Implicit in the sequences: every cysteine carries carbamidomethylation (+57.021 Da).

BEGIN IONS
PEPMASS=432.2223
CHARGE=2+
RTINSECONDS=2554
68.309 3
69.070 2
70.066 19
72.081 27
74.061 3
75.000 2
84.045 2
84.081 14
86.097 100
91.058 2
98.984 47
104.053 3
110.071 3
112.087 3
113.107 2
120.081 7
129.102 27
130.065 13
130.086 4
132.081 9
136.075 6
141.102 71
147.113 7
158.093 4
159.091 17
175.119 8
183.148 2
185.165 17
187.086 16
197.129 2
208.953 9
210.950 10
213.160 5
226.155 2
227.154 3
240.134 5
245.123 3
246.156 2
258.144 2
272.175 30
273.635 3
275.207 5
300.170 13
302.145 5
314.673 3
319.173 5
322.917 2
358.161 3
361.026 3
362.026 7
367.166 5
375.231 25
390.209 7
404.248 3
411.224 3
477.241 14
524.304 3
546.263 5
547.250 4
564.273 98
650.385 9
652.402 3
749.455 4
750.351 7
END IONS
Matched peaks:
ion	m/z
imm L/I	86.097
imm R-NH3	112.087
y1-NH3+	158.093
imm W	159.091
y1+	175.119
y2-NH3+	245.123
a2+	272.175
y6-H2O++	273.635
b2+	300.170
y3-NH3+	302.145
y3+	319.173
y7-NH3++	367.166
y4+	390.209
y5+	477.241
y6-H2O+	546.263
y6-NH3+	547.250
y6+	564.273
y7+	750.351
Top candidate: LWSSAGSR
Confidence: almost certain, 99%
Elemental formula: C37H58N12O12 | Matched intensity: 44% | Backbone bonds with an ion: 6 of 7 | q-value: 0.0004 | Protein match: Polyribonucleotide nucleotidyltransferase 1, mitochondrial (PNPT1, Q8TCS8) | Protein positions: 38-45 | Species: Homo sapiens | Measured neutral mass: 862.430 Da | Order not shown by the fragments: G6-S7

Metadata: Species listed for the study: Homo sapiens and Mus musculus. Proteolytic enzyme: trypsin. The instrument used was Q Exactive.